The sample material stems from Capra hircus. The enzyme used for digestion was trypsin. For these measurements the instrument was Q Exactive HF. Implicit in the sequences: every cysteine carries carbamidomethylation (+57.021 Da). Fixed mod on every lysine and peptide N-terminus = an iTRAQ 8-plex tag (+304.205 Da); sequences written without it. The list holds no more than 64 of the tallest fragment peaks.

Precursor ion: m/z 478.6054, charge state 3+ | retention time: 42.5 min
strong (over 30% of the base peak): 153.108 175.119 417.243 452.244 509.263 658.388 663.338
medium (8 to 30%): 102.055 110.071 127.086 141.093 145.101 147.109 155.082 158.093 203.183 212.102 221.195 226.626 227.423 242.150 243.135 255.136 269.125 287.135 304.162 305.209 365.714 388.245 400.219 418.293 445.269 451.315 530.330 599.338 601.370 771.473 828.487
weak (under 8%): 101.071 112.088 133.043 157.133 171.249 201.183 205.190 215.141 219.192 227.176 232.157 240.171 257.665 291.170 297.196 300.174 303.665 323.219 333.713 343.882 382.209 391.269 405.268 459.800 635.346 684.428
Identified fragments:
175.119  y(1)
304.162  y(2)
417.243  y(3)
530.330  y(4)
601.370  y(5)
658.388  y(6)
771.473  y(7)
828.487  y(8)
452.244  b(1)
509.263  b(2)
663.338  b(4)
158.093  y(1)-NH3
287.135  y(2)-NH3
400.219  y(3)-NH3
445.269  b(2)-CH4SO
635.346  a(4)
127.086  internal-GP-CO
155.082  internal-GP
212.102  internal-GPG
215.141  internal-LE-CO
227.176  internal-IL
242.150  internal-IGA
243.135  internal-LE
102.055  imm(E)
112.088  imm(R-NH3)
Peptide candidates:
1. M[Oxidation]GPGIGAILER (0.99)
Mods: oxidation on M1; Chemical formula: C55[13C]7H108N17[15N]O18S; Theoretical neutral mass: 1432.8015 Da; Bond coverage: 10 of 10; Measured neutral mass: 1432.794 Da; Order not shown by the fragments: none